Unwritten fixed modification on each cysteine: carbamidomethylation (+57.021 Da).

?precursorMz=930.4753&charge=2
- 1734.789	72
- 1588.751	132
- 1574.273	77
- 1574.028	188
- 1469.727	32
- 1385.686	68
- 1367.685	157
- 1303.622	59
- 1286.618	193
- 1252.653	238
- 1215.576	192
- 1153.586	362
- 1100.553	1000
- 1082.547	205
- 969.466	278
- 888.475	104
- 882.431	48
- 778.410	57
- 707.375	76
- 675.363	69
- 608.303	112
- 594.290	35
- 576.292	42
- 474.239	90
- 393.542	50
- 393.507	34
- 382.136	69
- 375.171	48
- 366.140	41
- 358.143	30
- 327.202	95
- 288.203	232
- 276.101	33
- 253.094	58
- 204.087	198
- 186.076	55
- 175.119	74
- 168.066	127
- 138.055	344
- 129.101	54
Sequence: IIEHDVALSSGFTSDLR 99%
Matched intensity: 35%; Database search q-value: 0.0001; Neutral mass: 1858.936 Da
Peak identities:
- 1734.789	72 <?>
- 1588.751	132 <?>
- 1574.273	77 <?>
- 1574.028	188 <?>
- 1469.727	32 <?>
- 1385.686	68 <?>
- 1367.685	157 <y(13)>
- 1303.622	59 <?>
- 1286.618	193 <?>
- 1252.653	238 <y(12)>
- 1215.576	192 <?>
- 1153.586	362 <y(11)>
- 1100.553	1000 <?>
- 1082.547	205 <y(10)>
- 969.466	278 <y(9)>
- 888.475	104 <?>
- 882.431	48 <y(8)>
- 778.410	57 <b(7)>
- 707.375	76 <b(6)>
- 675.363	69 <?>
- 608.303	112 <b(5)>
- 594.290	35 <?>
- 576.292	42 <?>
- 474.239	90 <?>
- 393.542	50 <?>
- 393.507	34 <?>
- 382.136	69 <int EHD>
- 375.171	48 <?>
- 366.140	41 <?>
- 358.143	30 <?>
- 327.202	95 <?>
- 288.203	232 <y(2)>
- 276.101	33 <?>
- 253.094	58 <?>
- 204.087	198 <?>
- 186.076	55 <?>
- 175.119	74 <y(1)>
- 168.066	127 <?>
- 138.055	344 <?>
- 129.101	54 <?>

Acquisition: The sample was prepared from Schistosoma mansoni. Proteins were subjected to digestion with trypsin.